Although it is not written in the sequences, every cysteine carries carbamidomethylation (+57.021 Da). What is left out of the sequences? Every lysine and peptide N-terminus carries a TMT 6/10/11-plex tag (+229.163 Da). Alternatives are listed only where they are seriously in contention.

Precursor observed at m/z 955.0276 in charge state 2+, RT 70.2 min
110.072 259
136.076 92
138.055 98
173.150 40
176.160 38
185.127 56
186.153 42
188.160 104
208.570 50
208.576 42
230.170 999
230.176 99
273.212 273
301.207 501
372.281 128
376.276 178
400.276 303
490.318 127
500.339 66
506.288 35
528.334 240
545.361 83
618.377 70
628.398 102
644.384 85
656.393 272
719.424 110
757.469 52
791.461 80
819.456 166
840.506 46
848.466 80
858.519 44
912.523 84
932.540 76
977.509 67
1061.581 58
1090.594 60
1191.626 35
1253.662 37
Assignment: AVQQYLEETQNK
Reliability: confident
Lower-ranked matches: none close
Modified residues: only the fixed ones; Source protein: A-kinase anchor protein 7 isoforms alpha and beta (AKAP7, O43687); Location: 67-78; Organism: Homo sapiens; Precursor neutral mass: 1908.041 Da; Stretches of unproven order: none
What each peak is: [(136.076, "imm(Y)"), (230.170, "tag ion"), (273.212, "a1"), (301.207, "b1"), (372.281, "a2"), (376.276, "y1"), (400.276, "b2"), (490.318, "y2"), (500.339, "a3"), (528.334, "b3"), (618.377, "y3"), (628.398, "a4"), (656.393, "b4"), (719.424, "y4"), (791.461, "a5"), (819.456, "b5"), (848.466, "y5"), (932.540, "b6"), (977.509, "y6"), (1061.581, "b7"), (1090.594, "y7"), (1253.662, "y8")]

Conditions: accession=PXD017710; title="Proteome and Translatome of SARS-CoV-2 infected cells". The sample was sourced from Homo sapiens. Sample conditions: run type: fraction series; material: cells; fraction: 3. Digest: trypsin. Measured on Q Exactive HF (HCD).